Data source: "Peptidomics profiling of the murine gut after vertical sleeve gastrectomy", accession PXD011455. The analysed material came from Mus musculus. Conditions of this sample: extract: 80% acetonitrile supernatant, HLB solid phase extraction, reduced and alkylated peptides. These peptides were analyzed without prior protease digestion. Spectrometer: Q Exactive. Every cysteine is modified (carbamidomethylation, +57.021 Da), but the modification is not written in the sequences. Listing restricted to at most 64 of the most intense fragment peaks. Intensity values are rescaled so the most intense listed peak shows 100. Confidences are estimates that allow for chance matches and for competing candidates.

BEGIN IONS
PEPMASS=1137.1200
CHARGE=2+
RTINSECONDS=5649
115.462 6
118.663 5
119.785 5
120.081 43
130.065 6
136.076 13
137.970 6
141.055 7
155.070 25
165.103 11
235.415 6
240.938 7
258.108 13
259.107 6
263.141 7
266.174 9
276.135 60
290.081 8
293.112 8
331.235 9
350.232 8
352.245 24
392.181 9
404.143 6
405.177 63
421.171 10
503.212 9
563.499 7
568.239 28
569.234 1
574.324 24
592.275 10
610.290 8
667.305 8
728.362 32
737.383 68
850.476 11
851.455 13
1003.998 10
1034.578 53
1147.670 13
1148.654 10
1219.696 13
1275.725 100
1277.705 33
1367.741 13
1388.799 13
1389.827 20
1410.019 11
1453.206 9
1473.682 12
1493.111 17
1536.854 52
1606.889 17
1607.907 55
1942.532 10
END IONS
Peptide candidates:
1. FQEYVAFLGALALIYNEALK (99%)
Modifications: none; Monoisotopic mass: 2272.2144 Da; Matched intensity: 59%; Protein match: Protein S100-A6 (S100a6, P14069); Taxon: Mus musculus; Order not shown by the fragments: F1-Q2, A6-F7, G9-A10, A12-L13, N16-E17, A18-K20
Peak labels:
y12 1275.725
y6 737.383
b3 405.177
b2 276.135
y9 1034.578
b14 1536.854
imm. F 120.081
b4 568.239
y5 574.324
y15 1606.889
imm. Y 136.076
internal QE 258.108
y10 1147.670
y13 1388.799
y7 850.476
internal QEY 421.171
internal EYV 392.181
y3 331.235
b5 667.305
internal EY 293.112
internal YV 263.141
b2-NH3 259.107